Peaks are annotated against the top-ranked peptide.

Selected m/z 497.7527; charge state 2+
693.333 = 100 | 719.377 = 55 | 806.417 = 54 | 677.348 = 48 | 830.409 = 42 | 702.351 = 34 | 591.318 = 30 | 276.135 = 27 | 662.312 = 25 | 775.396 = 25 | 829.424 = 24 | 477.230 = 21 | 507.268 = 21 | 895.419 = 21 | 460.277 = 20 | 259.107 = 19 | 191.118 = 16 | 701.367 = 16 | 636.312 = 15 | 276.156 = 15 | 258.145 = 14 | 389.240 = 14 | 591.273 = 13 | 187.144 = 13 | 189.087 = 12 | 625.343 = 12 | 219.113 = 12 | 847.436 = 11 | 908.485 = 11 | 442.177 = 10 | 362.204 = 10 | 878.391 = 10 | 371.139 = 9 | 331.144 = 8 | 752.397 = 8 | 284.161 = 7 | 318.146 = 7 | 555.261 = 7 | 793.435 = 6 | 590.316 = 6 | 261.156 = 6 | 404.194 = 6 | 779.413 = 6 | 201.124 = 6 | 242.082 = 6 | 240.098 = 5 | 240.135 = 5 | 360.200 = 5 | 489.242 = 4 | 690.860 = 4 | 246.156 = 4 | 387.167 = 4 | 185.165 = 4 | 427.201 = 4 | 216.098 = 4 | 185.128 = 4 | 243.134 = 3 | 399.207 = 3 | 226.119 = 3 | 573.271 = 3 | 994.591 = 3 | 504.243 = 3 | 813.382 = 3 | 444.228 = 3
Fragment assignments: y2 +EK (276.156) | y3 +L (389.240) | y4 +A (460.277) | y5 +M (591.318) | y7 +QQ (847.436) | b2 +FQ (276.135) | b3 +Q (404.194) | y2-H2O (258.145) | y7-H2O (829.424) | b2-NH3 (259.107) | b3-NH3 (387.167) | parent-NH3++ (489.242) | internal-QMA (331.144) | internal-QMAL (444.228)
Top hit: FQQMALEK
Probability: 99%
Competing matches: n/a
Formula: C44H71N11O13S; Mass error: -4.5 ppm; Intensity explained: 22%; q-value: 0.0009; Organism: Saccharomyces cerevisiae; Order not fixed by the main ion series: E7-K8

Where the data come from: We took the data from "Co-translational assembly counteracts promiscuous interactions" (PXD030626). The sample is from Saccharomyces cerevisiae. Strep-Tactin affinity pull-down eluates reduced (TCEP), alkylated (IAA), S-trap tryptic digestion, OASIS desalting; nano-LC C18 (50 cm) 90 min gradient, data-dependent HCD on Orbitrap Fusion Lumos. Digestion of the proteins employed trypsin. Instrument = Orbitrap Fusion Lumos. Processing: isotope clusters collapsed and converted to charge 1; other peaks left as measured.